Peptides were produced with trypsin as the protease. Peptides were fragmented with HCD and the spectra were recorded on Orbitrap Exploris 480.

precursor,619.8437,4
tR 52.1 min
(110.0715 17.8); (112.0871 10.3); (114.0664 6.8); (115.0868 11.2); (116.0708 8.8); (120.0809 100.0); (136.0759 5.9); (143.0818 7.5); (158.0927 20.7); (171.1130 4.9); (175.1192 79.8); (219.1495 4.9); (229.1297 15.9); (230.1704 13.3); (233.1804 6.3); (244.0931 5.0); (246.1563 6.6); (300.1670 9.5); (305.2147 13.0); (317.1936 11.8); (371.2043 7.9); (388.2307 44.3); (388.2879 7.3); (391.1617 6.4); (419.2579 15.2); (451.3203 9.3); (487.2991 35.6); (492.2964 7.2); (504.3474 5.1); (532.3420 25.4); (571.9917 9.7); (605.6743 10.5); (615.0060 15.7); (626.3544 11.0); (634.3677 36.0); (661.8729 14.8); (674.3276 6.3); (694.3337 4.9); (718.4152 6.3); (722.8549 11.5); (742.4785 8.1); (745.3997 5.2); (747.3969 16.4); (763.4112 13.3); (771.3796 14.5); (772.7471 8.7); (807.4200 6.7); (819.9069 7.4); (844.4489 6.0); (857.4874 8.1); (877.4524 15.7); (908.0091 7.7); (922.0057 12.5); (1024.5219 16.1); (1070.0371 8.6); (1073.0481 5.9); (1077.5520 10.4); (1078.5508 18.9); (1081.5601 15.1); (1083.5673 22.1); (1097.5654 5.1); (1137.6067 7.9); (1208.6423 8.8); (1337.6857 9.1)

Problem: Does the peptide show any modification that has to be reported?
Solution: Yes. Modification entry: a TMTpro tag on the N-terminus and a TMTpro tag on K2.

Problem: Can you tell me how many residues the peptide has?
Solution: Residues: 16.

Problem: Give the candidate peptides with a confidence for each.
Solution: [TMTpro]-MK[TMTpro]DREALFNEFVAAAR 0.99

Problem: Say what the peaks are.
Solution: 112.0871 [imm R-NH3], 115.0868 [internal AA-CO], 120.0809 [imm F], 143.0818 [internal AA], 158.0927 [y1-NH3], 171.1130 [internal VA], 175.1192 [y1], 229.1297 [y2-NH3], 244.0931 [internal NE], 246.1563 [y2], 300.1670 [y3-NH3], 305.2147 [tag ion], 317.1936 [y3], 371.2043 [y4-NH3], 388.2307 [y4], 391.1617 [internal FNE], 487.2991 [y5], 492.2964 [b3^2], 571.9917 [b9^3], 615.0060 [b10^3], 626.3544 [b5-NH3^2], 634.3677 [y6], 661.8729 [b6-NH3^2], 718.4152 [b7-NH3^2], 745.3997 [y7-H2O], 747.3969 [y13^2], 763.4112 [y7], 857.4874 [b9^2], 877.4524 [y8], 922.0057 [b10^2], 1024.5219 [y9], 1137.6067 [y10], 1208.6423 [y11], 1337.6857 [y12]

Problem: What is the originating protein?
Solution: Transcription elongation regulator 1 (TCERG1, O14776), residues 766 to 781.

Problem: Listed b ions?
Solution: b3, b9 and b10.